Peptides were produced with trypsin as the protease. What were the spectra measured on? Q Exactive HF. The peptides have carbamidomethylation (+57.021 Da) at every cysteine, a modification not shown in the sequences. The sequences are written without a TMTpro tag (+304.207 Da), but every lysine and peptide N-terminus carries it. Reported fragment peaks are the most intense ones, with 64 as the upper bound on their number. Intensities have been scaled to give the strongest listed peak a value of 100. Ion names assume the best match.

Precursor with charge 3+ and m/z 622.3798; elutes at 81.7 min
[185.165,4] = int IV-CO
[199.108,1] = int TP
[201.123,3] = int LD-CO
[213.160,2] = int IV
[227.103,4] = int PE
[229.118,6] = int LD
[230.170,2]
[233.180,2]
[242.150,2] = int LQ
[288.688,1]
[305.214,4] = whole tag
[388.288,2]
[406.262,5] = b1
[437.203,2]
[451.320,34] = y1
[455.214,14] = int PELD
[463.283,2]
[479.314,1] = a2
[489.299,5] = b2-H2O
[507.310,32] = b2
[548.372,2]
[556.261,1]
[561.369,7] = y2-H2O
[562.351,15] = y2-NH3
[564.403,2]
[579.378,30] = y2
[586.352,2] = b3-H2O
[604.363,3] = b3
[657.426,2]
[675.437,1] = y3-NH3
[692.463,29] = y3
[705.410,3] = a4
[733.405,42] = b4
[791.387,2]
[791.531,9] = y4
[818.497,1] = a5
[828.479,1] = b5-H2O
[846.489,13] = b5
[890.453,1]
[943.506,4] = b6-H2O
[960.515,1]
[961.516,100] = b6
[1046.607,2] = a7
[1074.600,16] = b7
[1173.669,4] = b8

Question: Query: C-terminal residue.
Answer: K, that is, lysine.

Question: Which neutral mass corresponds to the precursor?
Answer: Applying (m/z − 1.00728) × 3 yields 1864.118 Da.

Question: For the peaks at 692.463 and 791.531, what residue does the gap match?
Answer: Delta = 99.068; match: valine (V) (residue mass 99.068).

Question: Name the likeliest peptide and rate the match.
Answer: TTPELDIVLQK, probability 99%

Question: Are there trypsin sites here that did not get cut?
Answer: No missed cleavages.

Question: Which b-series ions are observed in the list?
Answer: b1, b2, b3, b4, b5, b6, b7 and b8.

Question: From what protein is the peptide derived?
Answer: Elongator complex protein 1 (Elp1, Q8VHU4), residues 846 to 856; it is shared, with other genes numbering 1.

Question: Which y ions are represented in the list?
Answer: y1, y2, y3 and y4.